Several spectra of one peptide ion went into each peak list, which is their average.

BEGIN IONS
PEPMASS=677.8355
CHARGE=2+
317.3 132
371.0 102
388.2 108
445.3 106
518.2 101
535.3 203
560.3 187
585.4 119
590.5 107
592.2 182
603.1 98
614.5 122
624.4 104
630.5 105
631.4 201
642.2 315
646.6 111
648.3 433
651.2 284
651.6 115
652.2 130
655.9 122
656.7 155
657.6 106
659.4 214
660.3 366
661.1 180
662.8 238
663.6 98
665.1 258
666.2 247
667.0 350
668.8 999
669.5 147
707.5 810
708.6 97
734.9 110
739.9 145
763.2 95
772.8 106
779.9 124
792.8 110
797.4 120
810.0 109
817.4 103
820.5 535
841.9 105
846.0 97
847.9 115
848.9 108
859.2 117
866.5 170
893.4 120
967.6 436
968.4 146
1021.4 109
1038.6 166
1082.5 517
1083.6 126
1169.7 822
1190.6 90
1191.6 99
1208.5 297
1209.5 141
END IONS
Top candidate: NASDFIDFQGIK, firm
Molecular formula: C61H91N15O20
Calculated monoisotopic mass: 1353.6565 Da
Matched intensity: 55%
Backbone bonds with an ion: 9 of 11
Protein: Myosin type-2 heavy chain 2 (myo3, O14157)
Protein positions: 1204-1215
Species: Schizosaccharomyces pombe
Residues whose order the peaks leave open: N1-A2, G10-I11
Fragment ions:
ion	m/z
y3	317.3
b4	388.2
y4	445.3
b5-NH3	518.2
b5	535.3
y10^2	585.4
y5	592.2
b6-NH3	631.4
b6	648.3
parent-H2O^2	668.8
y6	707.5
y6 13C	708.6
b7	763.2
y7	820.5
b8-NH3	893.4
y8	967.6
y8 13C	968.4
b9-NH3	1021.4
b9	1038.6
y9	1082.5
y9 13C	1083.6
y10	1169.7
b11-H2O	1190.6
b11-NH3	1191.6
b11	1208.5
b11 13C	1209.5

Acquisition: This one is from Schizosaccharomyces pombe. Ion dissociation was performed by CID. Low-resolution MS/MS; allow 0.5 m/z on fragment masses.